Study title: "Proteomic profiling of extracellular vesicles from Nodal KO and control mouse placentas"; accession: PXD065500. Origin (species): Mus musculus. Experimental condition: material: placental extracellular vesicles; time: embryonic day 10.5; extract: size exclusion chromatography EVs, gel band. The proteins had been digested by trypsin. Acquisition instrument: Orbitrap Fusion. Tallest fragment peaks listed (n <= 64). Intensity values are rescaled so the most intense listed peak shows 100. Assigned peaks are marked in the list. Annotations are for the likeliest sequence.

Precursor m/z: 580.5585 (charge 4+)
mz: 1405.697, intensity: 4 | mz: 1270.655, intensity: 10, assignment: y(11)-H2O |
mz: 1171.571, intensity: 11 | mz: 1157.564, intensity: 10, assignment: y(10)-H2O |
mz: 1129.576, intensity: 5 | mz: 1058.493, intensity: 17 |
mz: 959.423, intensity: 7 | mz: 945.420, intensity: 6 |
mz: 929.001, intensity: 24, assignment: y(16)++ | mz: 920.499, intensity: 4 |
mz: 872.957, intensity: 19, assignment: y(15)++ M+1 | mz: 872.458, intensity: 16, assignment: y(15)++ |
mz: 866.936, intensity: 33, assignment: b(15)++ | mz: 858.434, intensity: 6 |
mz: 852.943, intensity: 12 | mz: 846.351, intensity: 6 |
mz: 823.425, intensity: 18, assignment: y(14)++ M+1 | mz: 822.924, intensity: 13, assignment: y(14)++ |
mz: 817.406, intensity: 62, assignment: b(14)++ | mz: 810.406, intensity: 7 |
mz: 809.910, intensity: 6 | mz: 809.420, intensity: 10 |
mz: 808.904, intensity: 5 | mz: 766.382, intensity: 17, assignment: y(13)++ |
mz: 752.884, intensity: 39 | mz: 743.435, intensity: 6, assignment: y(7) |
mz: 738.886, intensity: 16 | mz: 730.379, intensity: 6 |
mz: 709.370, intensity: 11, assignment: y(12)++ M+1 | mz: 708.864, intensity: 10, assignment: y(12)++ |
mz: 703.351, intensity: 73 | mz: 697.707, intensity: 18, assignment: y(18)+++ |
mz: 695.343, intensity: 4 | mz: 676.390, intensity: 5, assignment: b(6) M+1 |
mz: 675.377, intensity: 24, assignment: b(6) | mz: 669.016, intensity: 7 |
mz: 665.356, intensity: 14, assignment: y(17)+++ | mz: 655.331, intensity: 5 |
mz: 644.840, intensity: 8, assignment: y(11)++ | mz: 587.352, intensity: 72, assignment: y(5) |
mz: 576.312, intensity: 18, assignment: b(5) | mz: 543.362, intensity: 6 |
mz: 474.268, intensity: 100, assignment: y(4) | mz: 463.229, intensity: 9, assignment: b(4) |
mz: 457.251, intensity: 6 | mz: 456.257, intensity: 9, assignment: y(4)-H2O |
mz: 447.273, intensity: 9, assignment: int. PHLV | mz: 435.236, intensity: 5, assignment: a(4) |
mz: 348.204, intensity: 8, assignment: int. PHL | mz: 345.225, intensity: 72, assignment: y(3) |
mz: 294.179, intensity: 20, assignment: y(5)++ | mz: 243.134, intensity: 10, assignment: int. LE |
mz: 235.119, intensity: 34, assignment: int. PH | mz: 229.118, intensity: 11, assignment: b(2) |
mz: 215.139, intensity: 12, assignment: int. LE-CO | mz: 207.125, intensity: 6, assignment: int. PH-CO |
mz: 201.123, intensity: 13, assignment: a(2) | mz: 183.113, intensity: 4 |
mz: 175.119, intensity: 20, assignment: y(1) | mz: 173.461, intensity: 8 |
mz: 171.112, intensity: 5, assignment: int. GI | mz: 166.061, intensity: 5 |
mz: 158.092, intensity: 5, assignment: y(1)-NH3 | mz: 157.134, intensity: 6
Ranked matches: {"LDPHLVLDQLRC[+58.0055]N[+0.9840]GVLEGIR": "highly likely, 90%"}